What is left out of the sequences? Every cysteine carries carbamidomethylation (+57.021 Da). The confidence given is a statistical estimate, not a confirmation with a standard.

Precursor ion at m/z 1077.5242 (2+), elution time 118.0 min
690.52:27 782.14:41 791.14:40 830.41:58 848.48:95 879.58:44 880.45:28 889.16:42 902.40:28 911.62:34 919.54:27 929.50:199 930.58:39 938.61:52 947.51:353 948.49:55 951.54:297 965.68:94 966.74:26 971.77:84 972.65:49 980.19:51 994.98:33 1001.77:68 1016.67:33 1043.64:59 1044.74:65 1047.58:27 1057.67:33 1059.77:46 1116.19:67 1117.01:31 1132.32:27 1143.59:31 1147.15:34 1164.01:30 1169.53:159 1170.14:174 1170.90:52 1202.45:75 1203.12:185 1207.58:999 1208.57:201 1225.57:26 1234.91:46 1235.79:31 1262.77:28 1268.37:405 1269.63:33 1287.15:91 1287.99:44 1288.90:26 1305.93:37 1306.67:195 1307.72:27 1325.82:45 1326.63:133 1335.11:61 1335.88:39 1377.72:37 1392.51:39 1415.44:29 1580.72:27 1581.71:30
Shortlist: {"VFVGATDSAVPCAMM[Oxidation]LELAR": 0.45, "VFVGATDSAVPCAM[Oxidation]MLELAR": 0.45}
Same sequence; the site is what is uncertain.
Protein: Glutaminyl-peptide cyclotransferase (QPCT, Q16769)
Taxon: Homo sapiens
Peak annotations (best match):
690.52: b7
830.41: b9-H2O
848.48: b9
879.58: y7
880.45: y7 isotope
919.54: a10
929.50: b10-H2O
930.58: b10-H2O isotope
947.51: b10
948.49: b10 isotope
1207.58: y10
1208.57: y10 isotope
1306.67: y11
1307.72: y11 isotope
1377.72: y12

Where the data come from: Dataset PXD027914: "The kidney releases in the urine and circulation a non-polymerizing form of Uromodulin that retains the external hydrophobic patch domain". The sample analysed here came from Homo sapiens. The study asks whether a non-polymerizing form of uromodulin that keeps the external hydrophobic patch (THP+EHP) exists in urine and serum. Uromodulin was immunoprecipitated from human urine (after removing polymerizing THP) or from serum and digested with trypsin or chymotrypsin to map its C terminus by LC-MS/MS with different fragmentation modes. Recorded for this sample: method: Orbitrap Fusion Lumos, trypsin digest, CID. Proteins were subjected to digestion with trypsin. Fragmentation by CID. Low-resolution MS/MS; allow 0.5 m/z on fragment masses.